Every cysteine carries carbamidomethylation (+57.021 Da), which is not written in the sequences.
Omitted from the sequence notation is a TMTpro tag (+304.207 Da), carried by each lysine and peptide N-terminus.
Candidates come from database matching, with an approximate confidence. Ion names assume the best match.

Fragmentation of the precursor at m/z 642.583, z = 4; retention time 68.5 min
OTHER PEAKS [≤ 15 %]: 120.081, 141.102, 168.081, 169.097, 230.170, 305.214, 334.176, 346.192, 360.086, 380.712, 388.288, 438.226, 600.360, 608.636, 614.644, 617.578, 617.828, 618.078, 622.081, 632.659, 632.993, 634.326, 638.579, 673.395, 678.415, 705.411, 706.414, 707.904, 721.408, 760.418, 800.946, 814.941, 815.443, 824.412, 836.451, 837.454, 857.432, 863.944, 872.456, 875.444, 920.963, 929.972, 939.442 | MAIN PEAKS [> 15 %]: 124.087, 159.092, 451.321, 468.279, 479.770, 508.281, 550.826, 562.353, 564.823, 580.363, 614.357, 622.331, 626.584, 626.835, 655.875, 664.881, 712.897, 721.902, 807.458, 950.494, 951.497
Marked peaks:
W immonium	159.092
cleaved tag	305.214
int DD[Dehydrated]M[Oxidation]	360.086
y1	451.321
b1	468.279
y2-H2O	562.353
y2	580.363
b8++	614.357
prec-CH4SO++++	626.584
prec-CH4SO++++ isotope	626.835
b9-H2O++	655.875
b9++	664.881
b3	678.415
b10-H2O++	712.897
b10++	721.902
y4-CH4SO	760.418
b4	807.458
b11++	814.941
b11++ isotope	815.443
y4	824.412
b12-NH3++	863.944
b12++	872.456
y5-CH4SO	875.444
b13++	920.963
y5	939.442
Interpretation: YPIEHGIITNWDD[Dehydrated]M[Oxidation]EK - 0.75 or YPIEHGIITNWDDM[Oxidation]E[Dehydrated]K - 0.05 or YPIEHGIITNWD[Dehydrated]DM[Oxidation]EK - 0.05
The site of the modification is ambiguous.
Measured neutral mass: 2566.303 Da

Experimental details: The sample was sourced from Mus musculus. Sample details: extract: streptavidin-enriched biotinylated proteins; fraction: fraction 5. The digesting enzyme was trypsin. Fragmented by HCD.